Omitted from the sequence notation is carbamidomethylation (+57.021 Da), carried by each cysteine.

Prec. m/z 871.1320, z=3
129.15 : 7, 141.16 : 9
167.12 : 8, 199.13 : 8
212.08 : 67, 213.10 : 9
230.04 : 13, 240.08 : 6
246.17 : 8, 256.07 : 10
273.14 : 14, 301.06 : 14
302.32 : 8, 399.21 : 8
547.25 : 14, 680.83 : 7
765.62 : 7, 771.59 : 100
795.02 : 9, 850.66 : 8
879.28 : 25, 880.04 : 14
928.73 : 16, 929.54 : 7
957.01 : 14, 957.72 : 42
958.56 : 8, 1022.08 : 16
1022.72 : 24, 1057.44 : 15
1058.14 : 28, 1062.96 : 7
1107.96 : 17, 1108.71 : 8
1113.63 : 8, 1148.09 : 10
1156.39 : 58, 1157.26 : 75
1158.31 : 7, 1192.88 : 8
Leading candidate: GTAAPTAEGVTDAVLATLRPGDAVMVK (0.90)
PTMs: none; Calculated mass: 2610.3687 Da; Precursor error: +2.1 ppm; Intensity explained: 39%; Backbone bonds with an ion: 9 of 26; Organism: Methylorubrum extorquens; Neutral mass: 2610.374 Da; Order taken from the database: G1-A3, A7-E8, T11-D22, A23-M25, V26-K27
Annotation: y(1)-H2O (129.15); b(3)-H2O (212.08); b(3) (230.04); y(2) (246.17); a(4) (273.14); b(4) (301.06); y(5) (547.25); y(24)+++ (795.02); y(17)++ (879.28); y(18)++ (928.73); y(19)++ (957.01); y(21)++ (1057.44); y(22)++ (1107.96); y(23)++ (1156.39)

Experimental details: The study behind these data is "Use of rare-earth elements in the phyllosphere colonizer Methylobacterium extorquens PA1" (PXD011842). In terms of species, the sample is from Methylorubrum extorquens PA1. Proteins were digested with trypsin. Fragmentation by HCD; spectra measured on Orbitrap Fusion. Fragments were measured at unit resolution, so match them within 0.5 m/z.